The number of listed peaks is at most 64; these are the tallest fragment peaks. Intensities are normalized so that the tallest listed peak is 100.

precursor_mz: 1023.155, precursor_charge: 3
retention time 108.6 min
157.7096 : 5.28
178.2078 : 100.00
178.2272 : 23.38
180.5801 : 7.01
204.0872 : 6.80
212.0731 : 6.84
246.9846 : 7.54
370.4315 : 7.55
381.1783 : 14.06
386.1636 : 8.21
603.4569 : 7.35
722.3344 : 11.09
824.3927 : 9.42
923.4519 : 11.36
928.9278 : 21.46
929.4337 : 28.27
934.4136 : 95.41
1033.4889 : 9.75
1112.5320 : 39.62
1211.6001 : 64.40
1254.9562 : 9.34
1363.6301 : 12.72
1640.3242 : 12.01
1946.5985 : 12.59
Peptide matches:
1. LGQEGVQREDVPPADLSDQVPDTESETR [0.60]
Fragment matches: 722.3344 -> y6, 934.4136 -> y8, 1033.4889 -> y9, 928.9278 -> y17^2+, 1112.5320 -> b10, 1211.6001 -> b11, 381.1783 -> internal PPAD, 929.4337 -> y17^2+ 13C

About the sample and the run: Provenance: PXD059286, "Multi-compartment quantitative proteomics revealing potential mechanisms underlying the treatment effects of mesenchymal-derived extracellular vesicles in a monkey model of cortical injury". Sampled organism(s): Macaca mulatta. The sample: material: depleted plasma; health: cortical injury of primary motor cortex; time: 14 days after injury (before second infusion). Proteins were subjected to digestion with trypsin. The instrument in this experiment was Orbitrap Fusion Lumos; ions were fragmented by HCD.